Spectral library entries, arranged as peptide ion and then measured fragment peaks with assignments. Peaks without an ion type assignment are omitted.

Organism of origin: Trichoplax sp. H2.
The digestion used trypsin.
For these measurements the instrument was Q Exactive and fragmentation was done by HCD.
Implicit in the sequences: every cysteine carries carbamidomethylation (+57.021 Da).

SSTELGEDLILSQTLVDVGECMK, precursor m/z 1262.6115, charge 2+
231.096,"17" "internal TE"
387.150,"20" "b_4-H2O"
415.180,"19" "internal LGED"
438.183,"63" "y_3"
518.245,"14" "b_5"
624.243,"91" "y_5"
686.305,"14" "b_7-H2O"
723.311,"83" "y_6"
819.327,"14" "b_8"
838.341,"72" "y_7"
914.403,"15" "b_9-H2O"
937.409,"24" "y_8"
1050.488,"15" "y_9"
1151.548,"22" "y_10"
1279.595,"16" "y_11"
1366.625,"99" "y_12"
1479.707,"100" "y_13"
1592.780,"26" "y_14"
Confidence: very strong

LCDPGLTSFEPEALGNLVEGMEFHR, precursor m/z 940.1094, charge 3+
213.085,"9" "internal DP"
227.102,"21" "internal EP"
246.126,"17" "a_2"
268.165,"21" "internal PGL"
270.108,"13" "internal DPG"
274.122,"73" "b_2"
276.064,"95" "internal CD"
285.157,"9" "internal LGN"
286.140,"8" "internal VEG"
298.139,"83" "internal PEA"
312.175,"9" "y_2"
369.212,"10" "internal PGLT"
389.147,"97" "b_3"
411.221,"9" "internal PEAL"
453.197,"8" "y_7++"
459.245,"17" "y_3"
588.288,"16" "y_4"
656.308,"55" "b_6"
757.353,"18" "b_7"
776.349,"68" "y_6"
849.913,"48" "y_15++"
887.376,"12" "y_7-H2O"
905.391,"100" "y_7"
1004.457,"77" "y_8"
1082.019,"18" "y_19++"
1117.541,"12" "y_9"
1120.493,"12" "b_10"
1199.544,"11" "b_11-H2O"
1215.592,"54" "y_22++"
1288.607,"64" "y_11"
1401.708,"12" "y_12"
1698.812,"93" "y_15"
1827.872,"15" "y_16"
Confidence: very strong